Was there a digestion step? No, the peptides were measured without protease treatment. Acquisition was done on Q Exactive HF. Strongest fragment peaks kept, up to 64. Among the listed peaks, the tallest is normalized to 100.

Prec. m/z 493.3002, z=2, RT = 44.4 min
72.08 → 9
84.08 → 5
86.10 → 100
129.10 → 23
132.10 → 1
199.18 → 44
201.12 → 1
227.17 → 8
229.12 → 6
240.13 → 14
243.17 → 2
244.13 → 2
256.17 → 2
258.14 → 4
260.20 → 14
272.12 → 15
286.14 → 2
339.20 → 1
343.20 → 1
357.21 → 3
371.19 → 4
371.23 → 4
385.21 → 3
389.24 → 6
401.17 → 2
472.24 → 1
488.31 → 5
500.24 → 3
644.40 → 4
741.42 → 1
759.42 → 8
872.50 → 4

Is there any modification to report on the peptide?
No, nothing to report.

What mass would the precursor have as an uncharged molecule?
(m/z − 1.00728) × 2 = 984.586 Da.

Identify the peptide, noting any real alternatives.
{"LLDGVVEKL": "near certain, 99%"}

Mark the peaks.
V immonium (72.08), K-17 immonium (84.08), L/I immonium (86.10), y1 (132.10), a2 (199.18), int LD-28 (201.12), b2 (227.17), int LD (229.12), int EK-18 (240.13), y2-17 (243.17), int GVV (256.17), int EK (258.14), y2 (260.20), int DGV (272.12), int LDG (286.14), int VEK-18 (339.20), int VEK (357.21), int DGVV (371.19), y3-18 (371.23), int LDGV (385.21), y3 (389.24), y4 (488.31), y6 (644.40), y7 (759.42), y8 (872.50)

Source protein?
E3 ubiquitin-protein transferase MAEA (MAEA, Q7L5Y9), residues 70 to 78.

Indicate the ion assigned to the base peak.
Ion: L/I immonium. m/z: 86.10. Corresponds to the immonium ion of leucine or isoleucine.

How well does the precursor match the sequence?
Taking 493.3001 as the calculated m/z, the error equals +0.3 ppm.